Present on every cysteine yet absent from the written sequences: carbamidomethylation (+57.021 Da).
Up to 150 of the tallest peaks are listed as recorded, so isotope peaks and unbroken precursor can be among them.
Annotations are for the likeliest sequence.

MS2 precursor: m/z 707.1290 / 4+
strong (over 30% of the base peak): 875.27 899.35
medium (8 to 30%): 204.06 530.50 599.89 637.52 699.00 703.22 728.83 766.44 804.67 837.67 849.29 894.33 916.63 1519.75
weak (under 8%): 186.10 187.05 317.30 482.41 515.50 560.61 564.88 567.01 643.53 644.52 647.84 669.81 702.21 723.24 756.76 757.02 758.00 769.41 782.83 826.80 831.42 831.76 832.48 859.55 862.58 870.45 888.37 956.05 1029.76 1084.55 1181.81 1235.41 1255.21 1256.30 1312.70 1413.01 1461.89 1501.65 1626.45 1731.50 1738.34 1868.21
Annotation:
y2+ +GK 204.06
y3+ +I 317.30
y5+ +NV 530.50
y6+ +L 643.53
y8+ +ES 859.55
y9+ +G 916.63
y10+ +I 1029.76
y10++ 515.50
y13+ +FWV 1461.89
y22++ 1235.41
b13++ 756.76
b14++ +W 849.29
b15++ +V 899.35
b15+++ 599.89
b16+++ +I 637.52
b19+++ +GES 728.83
b20+++ +L 766.44
b22++ +NV 1255.21
b23+++ +I 875.27
b7-H2O+ 804.67
y6+ isotope 644.52
Peptide candidates:
1) LKDVLRPLGENEFWVIGESLNVIGK (confidence 0.99)
Formula: C130H209N33O37
Precursor error: -21.9 ppm
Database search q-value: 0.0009
Protein: Pterin-binding domain-containing protein (dnl_32590, A0A975B947)
Organism: Desulfonema limicola
Precursor neutral mass: 2824.487 Da

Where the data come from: The sample was prepared from Desulfonema limicola str. Jadebusen. Conditions of this sample: strain: Jadebusen; material: cells; extract: whole-cell urea/thiourea lysate, tryptic in-solution digest (shotgun). The protease here was trypsin. Instrument for these spectra: Bruker Daltonics amaZon series. Fragments were measured at unit resolution, so match them within 0.5 m/z.